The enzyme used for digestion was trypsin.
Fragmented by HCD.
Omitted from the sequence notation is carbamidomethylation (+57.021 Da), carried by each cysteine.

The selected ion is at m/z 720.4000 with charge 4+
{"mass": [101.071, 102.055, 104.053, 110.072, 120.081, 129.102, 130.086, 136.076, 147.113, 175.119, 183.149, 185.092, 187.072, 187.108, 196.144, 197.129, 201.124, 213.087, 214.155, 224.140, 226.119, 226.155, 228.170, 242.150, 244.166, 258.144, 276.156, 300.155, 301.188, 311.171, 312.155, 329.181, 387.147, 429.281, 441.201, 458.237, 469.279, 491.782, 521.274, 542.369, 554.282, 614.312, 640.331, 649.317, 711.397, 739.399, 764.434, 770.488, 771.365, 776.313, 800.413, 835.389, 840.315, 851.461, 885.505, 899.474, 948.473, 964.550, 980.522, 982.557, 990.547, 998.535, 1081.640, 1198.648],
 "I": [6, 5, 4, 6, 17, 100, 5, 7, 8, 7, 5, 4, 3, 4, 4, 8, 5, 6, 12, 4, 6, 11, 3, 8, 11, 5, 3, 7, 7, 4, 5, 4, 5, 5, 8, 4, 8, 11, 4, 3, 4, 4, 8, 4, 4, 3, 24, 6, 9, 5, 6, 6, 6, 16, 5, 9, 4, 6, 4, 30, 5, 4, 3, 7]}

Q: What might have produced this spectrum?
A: {"VKGDVDVSVPKVEGEMKVPDVEIKGPK": "90%"}

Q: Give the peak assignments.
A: immonium E = 102.055, immonium M = 104.053, y1-H2O = 129.102, y1-NH3 = 130.086, y1 = 147.113, y2-H2O = 226.155, b2 = 228.170, y2 = 244.166, y3 = 301.188, VPD internal = 312.155, y4 = 429.281, PDVE internal = 441.201, y9 2+ = 491.782, y5 = 542.369, PDVEI internal = 554.282, b6 = 614.312, PKVEGE internal = 640.331, y7 = 770.488, b8 = 800.413, y8 = 885.505, b9 = 899.474, y9-H2O = 964.550, y9 = 982.557, y18 2+ = 990.547, y10 = 1081.640

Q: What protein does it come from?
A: Neuroblast differentiation-associated protein AHNAK (AHNAK, Q09666), residues 1209 to 1235.

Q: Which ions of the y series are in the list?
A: y1, y2, y3, y4, y5, y7, y8, y9, y10 and y18.